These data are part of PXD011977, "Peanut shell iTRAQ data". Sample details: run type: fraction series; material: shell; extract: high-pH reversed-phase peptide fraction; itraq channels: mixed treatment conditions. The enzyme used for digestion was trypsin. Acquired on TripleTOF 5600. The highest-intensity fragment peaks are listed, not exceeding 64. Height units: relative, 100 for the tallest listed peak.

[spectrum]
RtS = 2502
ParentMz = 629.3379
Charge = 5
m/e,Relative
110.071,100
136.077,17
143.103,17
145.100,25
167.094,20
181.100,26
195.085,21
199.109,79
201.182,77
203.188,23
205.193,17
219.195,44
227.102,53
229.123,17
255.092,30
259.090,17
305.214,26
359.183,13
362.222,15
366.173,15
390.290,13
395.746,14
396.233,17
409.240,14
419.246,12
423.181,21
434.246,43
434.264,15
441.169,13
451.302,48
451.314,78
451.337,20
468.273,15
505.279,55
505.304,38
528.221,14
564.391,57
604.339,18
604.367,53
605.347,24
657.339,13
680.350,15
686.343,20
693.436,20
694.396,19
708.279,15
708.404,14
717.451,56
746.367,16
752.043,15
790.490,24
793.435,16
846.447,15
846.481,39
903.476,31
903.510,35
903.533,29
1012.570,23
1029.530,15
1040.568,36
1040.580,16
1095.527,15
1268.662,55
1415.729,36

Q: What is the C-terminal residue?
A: The residue is lysine (K).

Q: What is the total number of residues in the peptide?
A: 23 amino acid residues.

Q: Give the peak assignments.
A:
451.31  y1 +K[iTRAQ8plex]
564.39  y2 +L
693.44  y3 +E
790.49  y4 +P
395.75  y4++
505.28  y11+++
434.25  b1 +[iTRAQ8plex]-E
604.37  b3 +AV
717.45  b4 +L
846.48  b5 +E
903.51  b6 +G
1040.57  b7 +H
1268.66  b9 +ID
1415.73  b10 +F
752.04  b18+++
1012.57  a7
366.17  internal HID
441.17  internal TSDH
110.07  H immonium

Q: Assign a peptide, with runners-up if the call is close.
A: {"[iTRAQ8plex]-EAVLEGHIDFLTSDHSPTVPELK[iTRAQ8plex]": "near certain"}

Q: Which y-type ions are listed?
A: y1, y2, y3, y4 and y11.

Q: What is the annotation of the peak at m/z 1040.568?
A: m/z 1040.568 is due to b7, that is, the first 7 residues (EAVLEGH), charge 1+.

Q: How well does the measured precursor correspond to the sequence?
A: Error in ppm: -8.8 (calculated m/z 629.3434).